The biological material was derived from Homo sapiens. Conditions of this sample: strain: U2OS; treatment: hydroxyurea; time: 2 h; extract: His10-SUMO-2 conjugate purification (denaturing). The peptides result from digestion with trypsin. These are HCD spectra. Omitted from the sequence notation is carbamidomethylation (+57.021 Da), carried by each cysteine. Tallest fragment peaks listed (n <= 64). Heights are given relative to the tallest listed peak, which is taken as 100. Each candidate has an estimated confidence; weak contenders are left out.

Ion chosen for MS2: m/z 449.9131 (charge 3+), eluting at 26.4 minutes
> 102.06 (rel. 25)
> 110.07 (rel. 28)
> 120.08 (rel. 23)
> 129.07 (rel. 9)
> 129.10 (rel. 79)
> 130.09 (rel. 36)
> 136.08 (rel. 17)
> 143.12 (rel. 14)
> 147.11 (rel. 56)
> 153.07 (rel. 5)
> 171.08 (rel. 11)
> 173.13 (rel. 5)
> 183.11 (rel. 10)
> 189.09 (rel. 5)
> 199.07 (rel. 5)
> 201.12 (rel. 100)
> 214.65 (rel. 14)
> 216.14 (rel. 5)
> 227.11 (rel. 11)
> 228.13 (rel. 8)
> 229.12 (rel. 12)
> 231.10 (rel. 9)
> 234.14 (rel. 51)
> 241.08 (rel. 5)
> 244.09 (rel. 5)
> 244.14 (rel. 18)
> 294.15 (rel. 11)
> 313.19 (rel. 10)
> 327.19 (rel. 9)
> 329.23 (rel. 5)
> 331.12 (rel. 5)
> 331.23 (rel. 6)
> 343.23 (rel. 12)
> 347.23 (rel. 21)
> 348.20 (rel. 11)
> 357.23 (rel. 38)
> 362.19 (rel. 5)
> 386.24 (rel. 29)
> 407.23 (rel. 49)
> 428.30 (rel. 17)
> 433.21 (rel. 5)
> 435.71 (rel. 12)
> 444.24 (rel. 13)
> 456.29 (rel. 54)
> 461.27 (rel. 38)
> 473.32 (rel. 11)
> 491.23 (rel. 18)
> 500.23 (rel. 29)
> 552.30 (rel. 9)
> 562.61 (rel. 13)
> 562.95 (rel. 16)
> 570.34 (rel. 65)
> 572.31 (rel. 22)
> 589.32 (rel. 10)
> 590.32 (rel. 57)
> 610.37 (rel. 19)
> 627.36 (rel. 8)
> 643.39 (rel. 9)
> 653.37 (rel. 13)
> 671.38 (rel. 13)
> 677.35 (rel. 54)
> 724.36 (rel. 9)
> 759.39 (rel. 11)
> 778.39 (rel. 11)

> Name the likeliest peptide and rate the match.
1. SRLVNTSENLSK [confident, 99%]

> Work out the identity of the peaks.
147.11 (y1); 234.14 (y2); 347.23 (y3); 461.27 (y4); 590.32 (y5); 677.35 (y6); 778.39 (y7); 244.14 (b2); 357.23 (b3); 456.29 (b4); 570.34 (b5); 671.38 (b6); 129.10 (y1-H2O); 130.09 (y1-NH3); 216.14 (y2-H2O); 572.31 (y5-H2O); 227.11 (b2-NH3); 653.37 (b6-H2O); 327.19 (b6-H2O²⁺); 329.23 (a3); 428.30 (a4); 643.39 (a6); 171.08 (internal TS-H2O); 173.13 (internal LS-CO); 183.11 (internal LS-H2O); 189.09 (internal TS); 201.12 (internal LS); 228.13 (internal NL); 244.09 (internal EN); 331.12 (internal SEN); 102.06 (immonium E)

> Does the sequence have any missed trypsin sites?
The number of missed sites is 1: after R2.

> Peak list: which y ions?
y1, y2, y3, y4, y5, y6 and y7.